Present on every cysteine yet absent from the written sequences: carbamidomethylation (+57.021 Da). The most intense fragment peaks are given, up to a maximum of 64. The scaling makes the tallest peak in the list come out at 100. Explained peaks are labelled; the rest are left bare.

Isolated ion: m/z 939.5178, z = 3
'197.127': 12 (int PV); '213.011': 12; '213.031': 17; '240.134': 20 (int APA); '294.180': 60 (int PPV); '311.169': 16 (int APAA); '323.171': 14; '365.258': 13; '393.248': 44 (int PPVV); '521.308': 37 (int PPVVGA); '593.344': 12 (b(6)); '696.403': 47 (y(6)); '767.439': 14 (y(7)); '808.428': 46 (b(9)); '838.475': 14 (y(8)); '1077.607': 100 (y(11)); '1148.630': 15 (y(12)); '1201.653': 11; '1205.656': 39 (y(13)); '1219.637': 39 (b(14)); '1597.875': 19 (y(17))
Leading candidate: VLAHTASGAPAATAPPVVGAPAAAAPPVVER - strong, 90%
Modified residues: none; Elemental formula: C126H206N36O37; Mass error: -1.0 ppm; Matched intensity: 89%; Bonds covered: 9 of 30; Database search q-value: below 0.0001; Observed mass: 2815.532 Da

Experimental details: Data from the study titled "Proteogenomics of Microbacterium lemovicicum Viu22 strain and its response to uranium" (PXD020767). Organism(s): Microbacterium sp. LEw-1055. Sample conditions: strain: Viu22. Peptides were produced with trypsin as the protease. Spectra from Q Exactive HF.